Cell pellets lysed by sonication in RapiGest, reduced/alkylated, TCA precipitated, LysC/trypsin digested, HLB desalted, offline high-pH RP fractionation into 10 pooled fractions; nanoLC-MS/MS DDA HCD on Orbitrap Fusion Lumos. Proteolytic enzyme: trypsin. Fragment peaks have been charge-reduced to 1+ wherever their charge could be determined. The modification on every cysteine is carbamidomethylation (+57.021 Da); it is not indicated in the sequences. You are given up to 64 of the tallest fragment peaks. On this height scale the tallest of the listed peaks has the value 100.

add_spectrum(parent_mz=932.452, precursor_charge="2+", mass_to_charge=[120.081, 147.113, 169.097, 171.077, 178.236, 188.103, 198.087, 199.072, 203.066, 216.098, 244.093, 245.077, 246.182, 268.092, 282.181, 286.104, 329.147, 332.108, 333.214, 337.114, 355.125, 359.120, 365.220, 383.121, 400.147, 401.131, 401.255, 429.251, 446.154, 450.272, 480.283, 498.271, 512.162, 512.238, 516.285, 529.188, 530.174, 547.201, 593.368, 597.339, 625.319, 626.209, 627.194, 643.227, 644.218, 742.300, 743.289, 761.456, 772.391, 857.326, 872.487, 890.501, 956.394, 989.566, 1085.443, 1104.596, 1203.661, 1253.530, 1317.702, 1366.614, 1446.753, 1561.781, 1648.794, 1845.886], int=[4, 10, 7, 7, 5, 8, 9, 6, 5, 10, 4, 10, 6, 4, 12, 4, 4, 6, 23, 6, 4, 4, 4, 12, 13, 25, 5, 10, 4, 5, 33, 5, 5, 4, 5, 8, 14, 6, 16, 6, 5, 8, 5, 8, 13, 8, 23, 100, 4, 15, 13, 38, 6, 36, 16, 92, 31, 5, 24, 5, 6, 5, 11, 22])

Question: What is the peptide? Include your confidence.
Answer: QSSDENVDVEPALFSVK - 0.99

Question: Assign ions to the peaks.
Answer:
- y1, 147.113
- y2, 246.182
- y3, 333.214
- y4, 480.283
- y5, 593.368
- y7, 761.456
- y8, 890.501
- y9, 989.566
- y10, 1104.596
- y11, 1203.661
- y12, 1317.702
- y13, 1446.753
- y14, 1561.781
- b2, 216.098
- b5, 547.201
- y8-H2O, 872.487
- y14-H2O^2, 772.391
- b2-H2O, 198.087
- b2-NH3, 199.072
- b3-NH3, 286.104
- b4-H2O, 400.147
- b4-NH3, 401.131
- b5-H2O, 529.188
- b5-NH3, 530.174
- b6-H2O, 643.227
- b6-NH3, 644.218
- b7-H2O, 742.300
- b7-NH3, 743.289
- b8-H2O, 857.326
- b9-H2O, 956.394
- b10-H2O, 1085.443
- b12-H2O, 1253.530
- b13-H2O, 1366.614
- a2, 188.103
- int PA, 169.097
- int SD, 203.066
- int EN, 244.093
- int DE, 245.077
- int PAL, 282.181
- int NVD, 329.147
- int SDE, 332.108
- int DEN, 359.120
- int PALF, 429.251
- int SDEN, 446.154
- int PALFS, 516.285
- Imm-F, 120.081